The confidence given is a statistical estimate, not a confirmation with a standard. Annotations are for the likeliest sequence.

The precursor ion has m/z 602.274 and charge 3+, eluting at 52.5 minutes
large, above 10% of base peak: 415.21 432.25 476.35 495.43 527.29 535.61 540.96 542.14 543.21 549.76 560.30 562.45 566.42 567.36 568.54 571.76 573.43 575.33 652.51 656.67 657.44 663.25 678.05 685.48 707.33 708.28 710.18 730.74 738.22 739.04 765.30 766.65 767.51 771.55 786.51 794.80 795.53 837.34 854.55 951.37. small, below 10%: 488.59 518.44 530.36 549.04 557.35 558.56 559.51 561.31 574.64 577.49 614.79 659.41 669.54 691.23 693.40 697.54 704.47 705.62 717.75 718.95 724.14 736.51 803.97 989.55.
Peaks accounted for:
ion	m/z
y4-17	415.21
y4	432.25
b8(2+)	549.76
y5	560.30
y5 iso1	561.31
y9(2+)	571.76
b5	663.25
y6	707.33
y6 iso1	708.28
b6	837.34
b7	951.37
Putative peptide: YYHAQC(pam)NFFQDGLK
P(correct): 75%
Observed mass: 1803.800 Da

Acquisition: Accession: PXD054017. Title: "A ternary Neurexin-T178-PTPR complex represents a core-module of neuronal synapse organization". The study's record names Mus musculus and Rattus norvegicus. Sample details: material: brain membrane fraction; treatment: affinity purification with anti-NRX3; method: Orbitrap Elite, CID top10. For digestion, trypsin was used. Fragmented using CID. MS2 resolution: low (0.5 m/z tolerance).